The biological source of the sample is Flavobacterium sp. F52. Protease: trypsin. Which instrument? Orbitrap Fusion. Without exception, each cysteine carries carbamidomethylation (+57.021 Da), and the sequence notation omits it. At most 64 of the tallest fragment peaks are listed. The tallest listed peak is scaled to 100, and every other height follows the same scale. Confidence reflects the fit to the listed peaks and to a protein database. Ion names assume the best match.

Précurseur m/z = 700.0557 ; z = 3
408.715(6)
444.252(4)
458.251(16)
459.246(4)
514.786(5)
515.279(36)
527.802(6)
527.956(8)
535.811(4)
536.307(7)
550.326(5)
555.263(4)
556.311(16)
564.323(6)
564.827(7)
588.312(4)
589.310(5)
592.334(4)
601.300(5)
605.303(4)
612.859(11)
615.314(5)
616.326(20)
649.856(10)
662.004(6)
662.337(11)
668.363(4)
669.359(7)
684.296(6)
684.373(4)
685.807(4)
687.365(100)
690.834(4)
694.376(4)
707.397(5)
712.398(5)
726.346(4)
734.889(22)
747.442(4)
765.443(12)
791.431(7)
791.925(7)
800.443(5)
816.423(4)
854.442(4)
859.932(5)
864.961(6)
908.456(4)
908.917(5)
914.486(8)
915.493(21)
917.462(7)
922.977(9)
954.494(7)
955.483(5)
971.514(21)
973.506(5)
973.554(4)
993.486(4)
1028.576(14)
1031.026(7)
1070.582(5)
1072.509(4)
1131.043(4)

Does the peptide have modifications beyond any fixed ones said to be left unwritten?
None.

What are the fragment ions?
515.279 is y5, 616.326 is y6, 687.365 is y7, 800.443 is y8, 914.486 is y9, 971.514 is y10, 1070.582 is y11, 592.334 is y12(2+), 588.312 is b5, 816.423 is b7, 408.715 is b7(2+), 915.493 is b8, 458.251 is b8(2+), 1028.576 is b9, 514.786 is b9(2+), 564.323 is b10(2+), 649.856 is b12(2+), 669.359 is y7-H2O, 954.494 is y10-NH3, 684.373 is b6-NH3, 694.376 is parent-NH3(3+), 564.827 is b10(2+) M+1

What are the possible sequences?
1) SKFPQIDVIVGNIATPEAAK: 0.99

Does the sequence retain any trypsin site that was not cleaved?
Number missed: 1, directly after K2.

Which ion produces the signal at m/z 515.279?
You are looking at y5 at m/z 515.279, which corresponds to the last 5 residues (PEAAK), charge 1+.

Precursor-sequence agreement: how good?
We calculate m/z 700.0563, so the error is -0.8 ppm.

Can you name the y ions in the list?
y5, y6, y7, y8, y9, y10, y11 and y12.